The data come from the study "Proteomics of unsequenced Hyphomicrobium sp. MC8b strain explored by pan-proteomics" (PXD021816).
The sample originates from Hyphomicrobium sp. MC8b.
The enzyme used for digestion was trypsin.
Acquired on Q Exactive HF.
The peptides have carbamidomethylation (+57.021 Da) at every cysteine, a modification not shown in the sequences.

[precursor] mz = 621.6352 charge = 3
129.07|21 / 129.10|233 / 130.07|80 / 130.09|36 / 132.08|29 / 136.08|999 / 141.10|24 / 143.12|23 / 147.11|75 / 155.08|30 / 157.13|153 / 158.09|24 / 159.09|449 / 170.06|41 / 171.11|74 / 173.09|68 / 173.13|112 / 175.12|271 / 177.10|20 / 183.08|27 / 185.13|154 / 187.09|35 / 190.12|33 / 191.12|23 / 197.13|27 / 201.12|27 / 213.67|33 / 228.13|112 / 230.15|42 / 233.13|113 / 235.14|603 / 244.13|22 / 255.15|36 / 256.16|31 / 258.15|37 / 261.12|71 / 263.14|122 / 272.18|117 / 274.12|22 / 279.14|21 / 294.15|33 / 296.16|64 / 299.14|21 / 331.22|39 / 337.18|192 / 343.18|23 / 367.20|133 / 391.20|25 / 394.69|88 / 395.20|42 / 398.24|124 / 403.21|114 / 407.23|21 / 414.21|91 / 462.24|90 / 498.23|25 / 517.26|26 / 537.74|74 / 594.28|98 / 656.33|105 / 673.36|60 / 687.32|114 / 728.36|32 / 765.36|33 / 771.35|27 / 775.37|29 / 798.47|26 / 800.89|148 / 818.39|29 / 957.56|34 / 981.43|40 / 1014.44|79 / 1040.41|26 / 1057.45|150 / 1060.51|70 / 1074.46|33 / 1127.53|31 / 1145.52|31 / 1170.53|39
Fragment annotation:
129.07 → int AG
136.08 → imm. Y
143.12 → int VA-CO
158.09 → y1-NH3
159.09 → imm. W
171.11 → int VA
175.12 → y1
228.13 → int VAG
235.14 → a2
263.14 → b2
337.18 → y5++
343.18 → int GVW
391.20 → b4
394.69 → y6++
403.21 → y3
414.21 → int AGVW
537.74 → y9++
594.28 → y10++
656.33 → y5-NH3
673.36 → y5
687.32 → y11++
765.36 → y13++
771.35 → y6-NH3
1057.45 → y9-NH3
1074.46 → y9
1170.53 → y10-NH3
Candidates: {"YVAGVWLGNDDNRPMR": "very high, 99%"}
Chemical formula: C81H123N25O24S; Calculated mass: 1861.8894 Da; Precursor mass error: -3.0 ppm; Matched intensity: 57%; Bond coverage: 10 of 15; Residues whose order the peaks leave open: Y1-V2, G8-D10, N12-R13, P14-M15